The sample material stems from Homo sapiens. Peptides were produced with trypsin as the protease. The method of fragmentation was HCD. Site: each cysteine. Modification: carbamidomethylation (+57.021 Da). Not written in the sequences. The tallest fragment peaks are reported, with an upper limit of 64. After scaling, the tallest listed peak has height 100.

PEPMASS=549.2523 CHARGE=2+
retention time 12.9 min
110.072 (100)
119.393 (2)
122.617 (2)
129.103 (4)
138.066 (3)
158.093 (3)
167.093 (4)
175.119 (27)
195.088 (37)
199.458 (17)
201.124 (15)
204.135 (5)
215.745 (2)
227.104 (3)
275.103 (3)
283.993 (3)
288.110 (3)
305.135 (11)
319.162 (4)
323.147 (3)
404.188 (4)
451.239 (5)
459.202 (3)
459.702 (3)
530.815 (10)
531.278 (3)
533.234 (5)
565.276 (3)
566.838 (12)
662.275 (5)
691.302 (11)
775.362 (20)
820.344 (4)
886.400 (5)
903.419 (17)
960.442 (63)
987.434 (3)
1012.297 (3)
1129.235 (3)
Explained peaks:
ion	m/z
y_1 +R	175.119
y_3 +ND	404.188
y_4 +E	533.234
y_5 +E	662.275
y_6 +L	775.362
y_7 +Q	903.419
y_8 +G	960.442
b_2 +HG	195.088
b_3 +Q	323.147
b_5 +LE	565.276
y_1-17	158.093
y_7-17	886.400
b_3-18	305.135
a_2	167.093
imm(H)	110.072
Best match: HGQLEENDR
Probability correct: 99%
Cleavages seen: 7 of 8 | Protein match: E3 ubiquitin-protein ligase LNX (LNX1, Q8TBB1) | Protein positions: 420-428 | Protein's organism: Homo sapiens | Observed mass: 1096.490 Da